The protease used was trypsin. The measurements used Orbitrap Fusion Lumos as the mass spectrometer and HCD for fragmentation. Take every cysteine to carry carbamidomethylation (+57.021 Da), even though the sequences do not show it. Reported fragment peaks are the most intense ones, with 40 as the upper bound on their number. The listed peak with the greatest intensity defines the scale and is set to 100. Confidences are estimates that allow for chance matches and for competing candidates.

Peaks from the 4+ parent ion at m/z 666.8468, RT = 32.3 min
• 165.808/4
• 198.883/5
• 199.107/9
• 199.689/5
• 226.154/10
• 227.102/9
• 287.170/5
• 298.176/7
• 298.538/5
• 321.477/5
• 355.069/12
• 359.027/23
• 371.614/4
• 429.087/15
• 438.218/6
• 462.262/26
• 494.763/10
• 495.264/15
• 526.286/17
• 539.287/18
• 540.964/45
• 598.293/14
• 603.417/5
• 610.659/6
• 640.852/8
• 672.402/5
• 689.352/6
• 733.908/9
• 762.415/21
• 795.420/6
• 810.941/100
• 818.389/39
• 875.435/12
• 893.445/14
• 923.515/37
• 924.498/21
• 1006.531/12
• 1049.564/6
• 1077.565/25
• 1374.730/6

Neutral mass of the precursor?
First m/z − 1.00728, then × 4: 2663.358 Da.

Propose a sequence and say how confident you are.
TPVEVYEPEPGSVTVRHDVPVTTR (confident)

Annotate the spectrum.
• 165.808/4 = n/a
• 198.883/5 = n/a
• 199.107/9 = b2+
• 199.689/5 = n/a
• 226.154/10 = n/a
• 227.102/9 = internal EP
• 287.170/5 = y5++
• 298.176/7 = b3+
• 298.538/5 = n/a
• 321.477/5 = n/a
• 355.069/12 = n/a
• 359.027/23 = n/a
• 371.614/4 = n/a
• 429.087/15 = n/a
• 438.218/6 = n/a
• 462.262/26 = n/a
• 494.763/10 = n/a
• 495.264/15 = n/a
• 526.286/17 = b5+
• 539.287/18 = n/a
• 540.964/45 = y15+++
• 598.293/14 = n/a
• 603.417/5 = n/a
• 610.659/6 = n/a
• 640.852/8 = y11++
• 672.402/5 = y6+
• 689.352/6 = b6+
• 733.908/9 = y13++
• 762.415/21 = y14++
• 795.420/6 = n/a
• 810.941/100 = y15++
• 818.389/39 = b7+
• 875.435/12 = n/a
• 893.445/14 = n/a
• 923.515/37 = n/a
• 924.498/21 = y8+
• 1006.531/12 = n/a
• 1049.564/6 = n/a
• 1077.565/25 = n/a
• 1374.730/6 = n/a
Probable co-eluting peptide: SRPQEPPTLAPSVEVAPKP/3 at m/z 667.36, with 598.293: b5+, 893.445: b8+, 923.515: y9+, 1006.531: b9+, 1077.565: b10+